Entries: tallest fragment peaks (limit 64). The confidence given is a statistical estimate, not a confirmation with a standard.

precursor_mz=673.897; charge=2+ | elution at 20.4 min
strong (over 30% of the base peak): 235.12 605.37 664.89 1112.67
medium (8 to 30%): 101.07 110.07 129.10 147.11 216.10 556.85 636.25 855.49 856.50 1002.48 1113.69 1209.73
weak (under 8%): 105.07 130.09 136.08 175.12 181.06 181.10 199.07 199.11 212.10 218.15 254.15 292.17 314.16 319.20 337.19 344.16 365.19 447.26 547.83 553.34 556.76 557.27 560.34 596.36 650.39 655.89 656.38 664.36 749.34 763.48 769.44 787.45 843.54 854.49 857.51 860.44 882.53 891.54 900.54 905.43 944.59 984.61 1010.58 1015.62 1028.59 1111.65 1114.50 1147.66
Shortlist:
* HPPATGLLLQTAK (prob. 0.99)
Calculated monoisotopic mass: 1345.7718 Da; Explained intensity: 64%; Protein: Glu/Leu/Phe/Val dehydrogenase family protein (DVU_0964, Q72DG5); Species: Nitratidesulfovibrio vulgaris; Residues whose order the peaks leave open: T5-L8
Peak assignments:
147.11: y1+
218.15: y2+
319.20: y3+
447.26: y4+
560.34: y5+
944.59: y9+
1015.62: y10+
1112.67: y11+
1209.73: y12+
605.37: y12++
235.12: b2+
787.45: b8+
900.54: b9+
1028.59: b10+
129.10: y1-H2O+
130.09: y1-NH3+
547.83: y11-H2O++
596.36: y12-H2O++
314.16: b3-H2O+
769.44: b8-H2O+
882.53: b9-H2O+
1010.58: b10-H2O+
664.89: parent-H2O++
553.34: int(PATGLL)
101.07: immonium Q
110.07: immonium H

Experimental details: The study covers Nitratidesulfovibrio vulgaris str. Hildenborough and Methanococcus maripaludis S2. Protein cleavage by trypsin. Fragmentation: HCD; instrument: Orbitrap Exploris 480.